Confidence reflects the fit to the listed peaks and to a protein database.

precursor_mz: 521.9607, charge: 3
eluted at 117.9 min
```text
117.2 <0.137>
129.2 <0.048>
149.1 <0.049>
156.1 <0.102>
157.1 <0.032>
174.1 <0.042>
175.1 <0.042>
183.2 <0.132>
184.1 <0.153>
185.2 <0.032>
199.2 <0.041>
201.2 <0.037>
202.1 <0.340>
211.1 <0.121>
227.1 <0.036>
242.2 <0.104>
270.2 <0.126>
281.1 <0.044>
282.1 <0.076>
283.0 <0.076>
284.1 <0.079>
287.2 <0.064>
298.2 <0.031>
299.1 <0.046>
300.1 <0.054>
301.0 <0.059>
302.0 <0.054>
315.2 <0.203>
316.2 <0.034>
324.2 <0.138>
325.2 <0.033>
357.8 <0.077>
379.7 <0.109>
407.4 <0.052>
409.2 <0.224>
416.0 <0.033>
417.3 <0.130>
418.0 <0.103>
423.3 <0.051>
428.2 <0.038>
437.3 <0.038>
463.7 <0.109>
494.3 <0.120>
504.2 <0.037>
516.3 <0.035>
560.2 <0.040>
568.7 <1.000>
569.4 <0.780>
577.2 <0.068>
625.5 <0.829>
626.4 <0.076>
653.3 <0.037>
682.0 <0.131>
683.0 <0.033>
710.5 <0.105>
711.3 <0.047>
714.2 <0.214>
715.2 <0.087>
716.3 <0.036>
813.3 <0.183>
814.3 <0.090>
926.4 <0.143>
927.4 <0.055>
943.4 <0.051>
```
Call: [+57.0215]-SGILPILVHC[+57.0215]LER
Confidence in the match: 85%
Molecular formula: C69H118N20O19S
Theoretical neutral mass: 1562.8603 Da
Precursor mass error: -0.0 ppm
Explained intensity: 56%
Bond coverage: 8 of 12
Protein's organism: Mus musculus
Residues whose order the peaks leave open: P5-I6, C10-R13
Fragment ions: a1 = 117.2 | a2 = 174.1 | b2-H2O = 184.1 | b2 = 202.1 | b3 = 315.2 | y9³⁺ = 379.7 | y6²⁺ = 407.4 | y3 or y10³⁺ = 417.3 | b4 = 428.2 | y7²⁺ = 463.7 | b9²⁺ = 494.3 | y9²⁺ = 568.7 | y4 = 577.2 | y10²⁺ = 625.5 | y11²⁺ = 682.0 | y12²⁺ = 710.5 | y5 = 714.2 | y5+i = 715.2 | y6 = 813.3 | y6+i = 814.3 | y7 = 926.4 | y7+i = 927.4

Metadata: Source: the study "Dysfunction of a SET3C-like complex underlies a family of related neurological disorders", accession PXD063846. The sample was taken from Mus musculus. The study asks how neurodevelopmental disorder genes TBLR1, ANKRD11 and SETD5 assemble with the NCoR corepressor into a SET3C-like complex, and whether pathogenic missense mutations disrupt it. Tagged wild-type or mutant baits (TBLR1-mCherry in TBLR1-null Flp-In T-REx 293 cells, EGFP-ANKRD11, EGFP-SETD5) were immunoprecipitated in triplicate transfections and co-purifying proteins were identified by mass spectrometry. Conditions of this sample: material: cells; treatment: bait: wild-type EGFP-ANKRD11. Digest: trypsin. Precursor fragmentation: HCD. Fragment tolerance: 0.5 m/z.